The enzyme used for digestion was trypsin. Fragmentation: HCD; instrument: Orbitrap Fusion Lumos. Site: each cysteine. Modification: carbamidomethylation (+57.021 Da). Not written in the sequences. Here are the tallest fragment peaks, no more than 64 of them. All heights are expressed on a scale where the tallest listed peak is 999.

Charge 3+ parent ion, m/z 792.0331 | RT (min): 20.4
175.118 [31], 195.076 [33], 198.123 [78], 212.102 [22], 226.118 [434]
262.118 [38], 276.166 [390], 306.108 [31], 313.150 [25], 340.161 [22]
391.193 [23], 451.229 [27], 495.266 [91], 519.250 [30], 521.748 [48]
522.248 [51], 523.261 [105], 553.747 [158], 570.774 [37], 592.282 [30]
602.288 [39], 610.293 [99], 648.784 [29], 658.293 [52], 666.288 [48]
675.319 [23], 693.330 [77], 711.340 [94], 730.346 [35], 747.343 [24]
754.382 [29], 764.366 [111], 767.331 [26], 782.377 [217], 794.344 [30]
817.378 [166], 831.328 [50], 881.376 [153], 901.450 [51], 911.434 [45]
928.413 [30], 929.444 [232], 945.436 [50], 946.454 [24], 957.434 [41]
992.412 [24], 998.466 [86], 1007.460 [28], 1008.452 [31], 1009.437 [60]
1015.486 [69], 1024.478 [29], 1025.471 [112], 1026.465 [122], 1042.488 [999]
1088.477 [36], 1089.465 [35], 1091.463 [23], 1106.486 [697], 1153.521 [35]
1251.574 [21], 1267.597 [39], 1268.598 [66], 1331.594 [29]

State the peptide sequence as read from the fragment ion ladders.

Given a precursor m/z of 792.0331 and a charge of 3+, the neutral mass equals 2373.077 Da.

The y ions, taken from the C-terminus, build up from water plus a proton (19.018):
y1 175.118: +156.100 = R
y2 276.166: +101.048 = T
y3 391.193: +115.027 = D
y4 519.250: +128.057 = Q
y5 666.288: +147.038 = M(+15.99)
y6 794.344: +128.056 = Q
y7 881.376: +87.032 = S
y8 1009.437: +128.061 = Q
y9 1106.486: +97.049 = P
y11 1331.594: +225.108 = tentatively P + Q, order unknown
From: last y ion; to: whole peptide (MH+); difference: 1042.49 = residues not identified by this step

b-ion series, N-terminus onward, starting at 1.007 (a proton):
b? 523.261: +522.254 = residues not identified by this step
b? 610.293: +87.032 = S
b? 711.340: +101.047 = T
b? 782.377: +71.037 = A
b? 929.444: +147.067 = F
b? 1268.598: +339.154 = residues not identified by this step

From b 929.444, y 1331.594 and the neutral mass: 114.05 = N

Sequence with mass gaps: (522.254 Da)STAFN(225.108 Da)PQSQM[Oxidation]QDTR.

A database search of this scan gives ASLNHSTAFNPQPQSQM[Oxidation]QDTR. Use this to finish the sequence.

522.254 Da is ASLNH, whose residues add up to 522.255.
225.108 Da is PQ, whose residues add up to 225.111.
Whole peptide: calculated 2373.077 Da, measured 2373.077.

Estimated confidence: very strong, 99%
Peak labels:
175.118 → y1
276.166 → y2
391.193 → y3
519.250 → y4
666.288 → y5
794.344 → y6
881.376 → y7
1009.437 → y8
1106.486 → y9
553.747 → y9^2+
1331.594 → y11
523.261 → b5
610.293 → b6
711.340 → b7
782.377 → b8
929.444 → b9
522.248 → b10^2+
570.774 → b11^2+
1268.598 → b12
928.413 → b17^2+
602.288 → y5-CH4SO
730.346 → y6-CH4SO
817.378 → y7-CH4SO
945.436 → y8-CH4SO
992.412 → y8-NH3
1042.488 → y9-CH4SO
1088.477 → y9-H2O
1089.465 → y9-NH3
521.748 → y9-CH4SO^2+
1267.597 → y11-CH4SO
592.282 → b6-H2O
693.330 → b7-H2O
764.366 → b8-H2O
911.434 → b9-H2O
1025.471 → b10-H2O
1026.465 → b10-NH3
1251.574 → b12-NH3
495.266 → a5
754.382 → a8
901.450 → a9
198.123 → internal-PQ-CO
212.102 → internal-NP
226.118 → internal-PQ
262.118 → internal-FN
313.150 → internal-PQS
340.161 → internal-NPQ
451.229 → internal-PQPQ